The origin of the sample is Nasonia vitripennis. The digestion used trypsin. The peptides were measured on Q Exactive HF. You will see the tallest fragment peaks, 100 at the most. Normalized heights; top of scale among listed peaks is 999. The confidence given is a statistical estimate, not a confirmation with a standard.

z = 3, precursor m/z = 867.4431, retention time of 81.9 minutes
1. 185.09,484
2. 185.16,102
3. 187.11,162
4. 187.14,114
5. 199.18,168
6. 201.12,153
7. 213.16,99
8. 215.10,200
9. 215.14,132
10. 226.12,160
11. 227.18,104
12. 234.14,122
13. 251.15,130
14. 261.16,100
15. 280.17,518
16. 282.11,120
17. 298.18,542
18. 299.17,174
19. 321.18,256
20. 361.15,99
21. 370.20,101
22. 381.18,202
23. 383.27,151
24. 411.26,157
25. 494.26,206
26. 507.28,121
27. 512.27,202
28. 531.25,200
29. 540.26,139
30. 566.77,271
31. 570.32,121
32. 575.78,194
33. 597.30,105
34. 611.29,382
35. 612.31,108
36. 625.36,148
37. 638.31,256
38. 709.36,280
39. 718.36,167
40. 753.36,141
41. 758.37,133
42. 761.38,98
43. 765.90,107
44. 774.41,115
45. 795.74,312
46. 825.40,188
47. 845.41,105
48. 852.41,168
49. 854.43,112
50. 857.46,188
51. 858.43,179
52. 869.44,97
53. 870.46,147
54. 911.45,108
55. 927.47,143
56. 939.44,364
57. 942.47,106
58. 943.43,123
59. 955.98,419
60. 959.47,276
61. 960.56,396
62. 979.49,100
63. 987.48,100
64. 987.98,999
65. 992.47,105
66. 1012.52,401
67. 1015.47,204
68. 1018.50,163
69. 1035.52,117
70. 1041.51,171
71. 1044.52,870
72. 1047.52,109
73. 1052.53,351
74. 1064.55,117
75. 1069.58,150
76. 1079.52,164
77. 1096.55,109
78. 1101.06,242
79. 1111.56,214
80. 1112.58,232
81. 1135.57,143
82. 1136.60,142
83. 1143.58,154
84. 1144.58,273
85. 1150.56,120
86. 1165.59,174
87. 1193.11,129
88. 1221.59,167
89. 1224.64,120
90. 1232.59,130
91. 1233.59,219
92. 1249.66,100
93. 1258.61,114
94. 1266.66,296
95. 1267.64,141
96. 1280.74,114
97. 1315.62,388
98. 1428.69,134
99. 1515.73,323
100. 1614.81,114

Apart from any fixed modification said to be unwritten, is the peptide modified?
No reportable modification.

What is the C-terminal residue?
K, lysine.

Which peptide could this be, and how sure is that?
HIHPMTQFSAAITLLNSESEFVK (prob. 0.99)

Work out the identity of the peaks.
{"b18-NH3^2+": 987.98, "b11^2+": 611.29, "y8": 939.44, "y9": 1052.53, "y11": 1266.66, "b13-H2O^2+": 709.36, "b10-H2O^2+": 566.77, "b9-H2O^2+": 531.25, "b10^2+": 575.78, "y7": 825.40, "y10": 1165.59, "b11": 1221.59, "b13^2+": 718.36, "b9": 1079.52, "b9^2+": 540.26, "b2": 251.15, "b10": 1150.56, "y9-NH3": 1035.52, "b14-H2O^2+": 765.90, "b7": 845.41, "b8": 992.47, "b3-H2O": 370.20, "b18-H2O^2+": 987.48, "int. MTQ": 361.15}
Likely also present: VDPSIIGGM(+15.99)VVSIGDKYVDMSVSSK/3 at m/z 867.11, with b2 215.10, y2 234.14, y3 321.18, y5 507.28, b5 512.27, b6 625.36, y6 638.31, y8 852.41, y9 1015.47, y10 1143.58, y12 1315.62, y14 1515.73, y15 1614.81